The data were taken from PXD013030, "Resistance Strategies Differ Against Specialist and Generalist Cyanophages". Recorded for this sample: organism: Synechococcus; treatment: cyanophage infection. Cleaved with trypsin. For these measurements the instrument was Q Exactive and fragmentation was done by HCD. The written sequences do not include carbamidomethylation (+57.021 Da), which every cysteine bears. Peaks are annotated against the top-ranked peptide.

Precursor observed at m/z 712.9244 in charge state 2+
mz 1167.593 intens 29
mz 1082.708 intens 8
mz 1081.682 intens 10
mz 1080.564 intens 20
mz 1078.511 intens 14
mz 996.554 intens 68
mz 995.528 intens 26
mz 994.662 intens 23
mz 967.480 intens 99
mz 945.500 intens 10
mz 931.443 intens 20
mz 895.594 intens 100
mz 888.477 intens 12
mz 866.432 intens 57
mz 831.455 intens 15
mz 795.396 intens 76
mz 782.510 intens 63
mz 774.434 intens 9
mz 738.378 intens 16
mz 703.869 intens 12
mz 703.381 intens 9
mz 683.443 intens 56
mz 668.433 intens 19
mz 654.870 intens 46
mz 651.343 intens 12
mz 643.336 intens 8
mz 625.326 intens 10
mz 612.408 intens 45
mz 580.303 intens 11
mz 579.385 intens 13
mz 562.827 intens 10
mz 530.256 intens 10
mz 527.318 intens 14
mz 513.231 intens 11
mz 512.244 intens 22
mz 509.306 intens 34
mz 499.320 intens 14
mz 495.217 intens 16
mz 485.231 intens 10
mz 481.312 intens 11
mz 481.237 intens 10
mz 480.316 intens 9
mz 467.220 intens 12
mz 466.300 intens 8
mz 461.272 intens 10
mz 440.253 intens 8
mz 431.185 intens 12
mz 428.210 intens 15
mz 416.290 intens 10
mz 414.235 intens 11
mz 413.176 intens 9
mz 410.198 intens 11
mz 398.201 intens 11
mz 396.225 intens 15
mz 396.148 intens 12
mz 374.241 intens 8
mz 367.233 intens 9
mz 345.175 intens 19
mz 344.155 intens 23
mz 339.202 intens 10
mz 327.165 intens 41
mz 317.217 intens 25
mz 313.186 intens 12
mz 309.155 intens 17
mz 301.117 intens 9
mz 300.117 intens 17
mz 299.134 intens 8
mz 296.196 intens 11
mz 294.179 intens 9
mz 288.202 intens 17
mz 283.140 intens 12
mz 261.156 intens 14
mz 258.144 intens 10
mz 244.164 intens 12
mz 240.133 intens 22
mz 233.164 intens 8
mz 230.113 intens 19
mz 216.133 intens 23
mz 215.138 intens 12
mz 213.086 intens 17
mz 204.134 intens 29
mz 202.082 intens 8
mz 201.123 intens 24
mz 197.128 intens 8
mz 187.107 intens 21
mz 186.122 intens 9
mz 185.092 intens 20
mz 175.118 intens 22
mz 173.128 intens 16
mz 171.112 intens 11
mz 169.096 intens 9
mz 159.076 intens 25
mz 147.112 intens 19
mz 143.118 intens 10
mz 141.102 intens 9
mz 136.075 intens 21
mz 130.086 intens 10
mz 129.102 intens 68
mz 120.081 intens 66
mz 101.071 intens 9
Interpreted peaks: 147.112: y1 | 204.134: y2 | 317.217: y3 | 416.290: y4 | 612.408: y6 | 683.443: y7 | 782.510: y8 | 895.594: y9 | 994.662: y10 | 159.076: b2 | 230.113: b3 | 344.155: b4 | 431.185: b5 | 530.256: b6 | 643.336: b7 | 129.102: y1-H2O | 130.086: y1-NH3 | 186.122: y2-H2O | 187.107: y2-NH3 | 413.176: b5-H2O | 512.244: b6-H2O | 513.231: b6-NH3 | 625.326: b7-H2O | 296.196: internal PVV | 367.233: internal VAPV | 414.235: internal NSVL | 466.300: internal PVVIG
Plausible peptides: {"TGANSVLVAPVVIGK": "99%"}
Mods: none; Share of listed intensity explained: 33%; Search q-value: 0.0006; Measured neutral mass: 1423.834 Da; Order not shown by the fragments: T1-G2, P10-V11